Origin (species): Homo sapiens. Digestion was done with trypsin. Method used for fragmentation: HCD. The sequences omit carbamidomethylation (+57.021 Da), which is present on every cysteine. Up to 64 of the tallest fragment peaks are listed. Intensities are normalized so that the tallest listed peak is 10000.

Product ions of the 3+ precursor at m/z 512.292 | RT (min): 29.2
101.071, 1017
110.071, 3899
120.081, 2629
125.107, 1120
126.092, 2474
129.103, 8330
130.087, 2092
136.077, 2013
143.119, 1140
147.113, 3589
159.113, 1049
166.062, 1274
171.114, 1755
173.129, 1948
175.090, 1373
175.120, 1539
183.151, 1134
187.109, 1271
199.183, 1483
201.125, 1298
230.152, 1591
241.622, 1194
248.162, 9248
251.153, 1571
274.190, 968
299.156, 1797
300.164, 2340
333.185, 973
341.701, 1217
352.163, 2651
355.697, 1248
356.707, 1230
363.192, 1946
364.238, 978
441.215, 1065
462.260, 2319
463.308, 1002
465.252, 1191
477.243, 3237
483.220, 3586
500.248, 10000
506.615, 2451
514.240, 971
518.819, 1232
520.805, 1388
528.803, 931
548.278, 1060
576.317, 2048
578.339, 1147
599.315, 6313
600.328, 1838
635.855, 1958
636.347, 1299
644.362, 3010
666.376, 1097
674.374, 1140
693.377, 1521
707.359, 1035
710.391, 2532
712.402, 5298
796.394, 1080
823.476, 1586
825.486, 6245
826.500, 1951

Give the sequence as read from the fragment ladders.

Neutral mass 1533.854 Da (precursor m/z 512.292, 3+).

The y ladder begins at 19.018 (water plus a proton) and is read from the C-terminus:
y1 147.113: +128.095 = K
y2 248.162: +101.049 = T
y3 363.192: +115.030 = D
y4 462.260: +99.068 = V
y5 599.315: +137.055 = H
y6 712.402: +113.087 = L/I
y7 825.486: +113.084 = L/I
End of the y ladder to MH+: 709.38 = a stretch that the mass alone does not identify

The b ions, taken from the N-terminus, build up from a proton (1.007):
b? 171.114: +170.107 = a gap consistent with A + V, or G + L/I
b? 500.248: +329.134 = a stretch that the mass alone does not identify
b? 710.391: +210.143 = a gap consistent with L/I + P
b? 823.476: +113.085 = L/I

Partial sequence: [170.107 Da][329.134 Da][210.143 Da]LLHVDTK. L = Leu or Ile.

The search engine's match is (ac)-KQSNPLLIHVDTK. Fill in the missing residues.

170.107 = (ac)-K (calculated 170.106)
329.134 = QSN (calculated 329.134)
210.143 = PL (calculated 210.137)
Calculated mass 1533.851 Da; observed 1533.854 Da.

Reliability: 0.99
Peaks accounted for: 147.11 -> y1 | 248.16 -> y2 | 363.19 -> y3 | 462.26 -> y4 | 599.32 -> y5 | 300.16 -> y5^2+ | 712.40 -> y6 | 356.71 -> y6^2+ | 825.49 -> y7 | 171.11 -> b1 | 500.25 -> b4 | 299.16 -> b5^2+ | 710.39 -> b6 | 355.70 -> b6^2+ | 823.48 -> b7 | 644.36 -> b11^2+ | 129.10 -> y1-H2O | 130.09 -> y1-NH3 | 230.15 -> y2-H2O | 674.37 -> y12-NH3^2+ | 483.22 -> b4-NH3 | 241.62 -> b4-H2O^2+ | 528.80 -> b9-NH3^2+ | 578.34 -> b10-NH3^2+ | 635.86 -> b11-NH3^2+ | 143.12 -> a1 | 506.62 -> p-NH3^3+ | 251.15 -> int IH | 352.16 -> int HVD | 364.24 -> int LIH | 463.31 -> int LIHV | 465.25 -> int IHVD | 101.07 -> imm(Q) | 110.07 -> imm(H)